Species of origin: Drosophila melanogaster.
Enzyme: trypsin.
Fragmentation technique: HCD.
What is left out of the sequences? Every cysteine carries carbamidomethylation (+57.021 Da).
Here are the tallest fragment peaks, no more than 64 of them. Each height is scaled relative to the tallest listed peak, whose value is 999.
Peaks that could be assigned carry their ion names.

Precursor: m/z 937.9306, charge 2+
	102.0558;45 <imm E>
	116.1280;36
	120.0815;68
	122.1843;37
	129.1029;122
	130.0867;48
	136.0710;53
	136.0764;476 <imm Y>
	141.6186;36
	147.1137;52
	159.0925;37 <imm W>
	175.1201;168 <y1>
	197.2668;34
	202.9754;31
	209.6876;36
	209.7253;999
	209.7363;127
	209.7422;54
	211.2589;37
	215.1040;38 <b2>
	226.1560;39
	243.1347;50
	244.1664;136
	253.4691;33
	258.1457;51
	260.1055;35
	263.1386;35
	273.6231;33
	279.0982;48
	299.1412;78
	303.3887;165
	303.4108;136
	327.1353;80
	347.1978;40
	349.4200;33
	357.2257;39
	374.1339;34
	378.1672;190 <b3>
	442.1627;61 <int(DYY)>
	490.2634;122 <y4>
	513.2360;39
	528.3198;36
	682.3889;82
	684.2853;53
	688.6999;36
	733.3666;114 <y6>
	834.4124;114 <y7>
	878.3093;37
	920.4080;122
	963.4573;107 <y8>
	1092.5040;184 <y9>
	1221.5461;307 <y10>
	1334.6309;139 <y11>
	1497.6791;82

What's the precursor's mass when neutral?
In daltons, 1873.847, from (m/z − 1.00728) × 2.

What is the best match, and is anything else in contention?
1. VDYYLEEETGWSLDR (confident, 99%)

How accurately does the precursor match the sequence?
Computed m/z 937.9258, giving +5.1 ppm error.

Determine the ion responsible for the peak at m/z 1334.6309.
At m/z 1334.6309: y11, corresponding to the last 11 residues (LEEETGWSLDR), charge 1+.

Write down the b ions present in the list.
b2 and b3.

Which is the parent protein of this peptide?
alanine transaminase (Alat, Q9VYD9), residues 284 to 298.